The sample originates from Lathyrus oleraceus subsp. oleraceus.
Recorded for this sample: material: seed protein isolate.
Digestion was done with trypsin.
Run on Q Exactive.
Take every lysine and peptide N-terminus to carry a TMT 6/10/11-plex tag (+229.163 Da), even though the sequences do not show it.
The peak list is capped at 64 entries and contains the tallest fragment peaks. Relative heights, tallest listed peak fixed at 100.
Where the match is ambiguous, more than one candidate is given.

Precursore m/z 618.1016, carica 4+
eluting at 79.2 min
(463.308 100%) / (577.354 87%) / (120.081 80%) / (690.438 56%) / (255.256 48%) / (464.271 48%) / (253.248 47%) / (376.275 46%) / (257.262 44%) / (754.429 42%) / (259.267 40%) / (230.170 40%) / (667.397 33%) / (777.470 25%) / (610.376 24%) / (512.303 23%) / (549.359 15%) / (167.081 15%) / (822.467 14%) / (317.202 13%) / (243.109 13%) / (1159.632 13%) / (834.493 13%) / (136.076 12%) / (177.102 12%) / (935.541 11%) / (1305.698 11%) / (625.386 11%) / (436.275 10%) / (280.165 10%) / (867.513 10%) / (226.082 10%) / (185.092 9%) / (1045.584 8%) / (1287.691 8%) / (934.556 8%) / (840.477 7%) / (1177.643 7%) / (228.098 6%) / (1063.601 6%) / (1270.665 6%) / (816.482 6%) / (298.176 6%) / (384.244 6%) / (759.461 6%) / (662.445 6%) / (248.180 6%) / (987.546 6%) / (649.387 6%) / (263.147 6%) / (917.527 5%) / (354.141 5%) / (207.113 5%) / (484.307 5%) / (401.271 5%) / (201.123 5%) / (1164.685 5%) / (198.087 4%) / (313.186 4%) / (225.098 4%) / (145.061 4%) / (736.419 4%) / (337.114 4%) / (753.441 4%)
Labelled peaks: 376.275 y1 +K; 463.308 y2 +S; 610.376 y3 +F; 667.397 y4 +G; 754.429 y5 +S; 867.513 y6 +L; 1164.685 y9 +PSL; 317.202 b1 +S; 464.271 b2 +F; 577.354 b3 +L; 690.438 b4 +L; 777.470 b5 +S; 834.493 b6 +G; 935.541 b7 +T; 1063.601 b8 +Q; 1177.643 b9 +N; 1305.698 b10 +Q; 649.387 y4-H2O; 736.419 y5-H2O; 759.461 b5-H2O; 816.482 b6-H2O; 917.527 b7-H2O; 1045.584 b8-H2O; 1159.632 b9-H2O; 1287.691 b10-H2O; 436.275 a2; 549.359 a3; 662.445 a4; 145.061 SG internal; 167.081 PS-H2O internal; 185.092 PS internal; 201.123 LS internal; 243.109 QN internal; 280.165 PSL-H2O internal; 298.176 PSL internal; 120.081 immonium F; 230.170 intact tag
Rank 1: SFLLSGTQNQPSLLSGFSK (firm)
Elemental formula: C106[13C]8H183N25[15N]2O33; Mass error: +3.7 ppm; Matched intensity: 70%; Bond coverage: 16 of 18; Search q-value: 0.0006; Neutral mass: 2468.377 Da; Order not shown by the fragments: P11-L13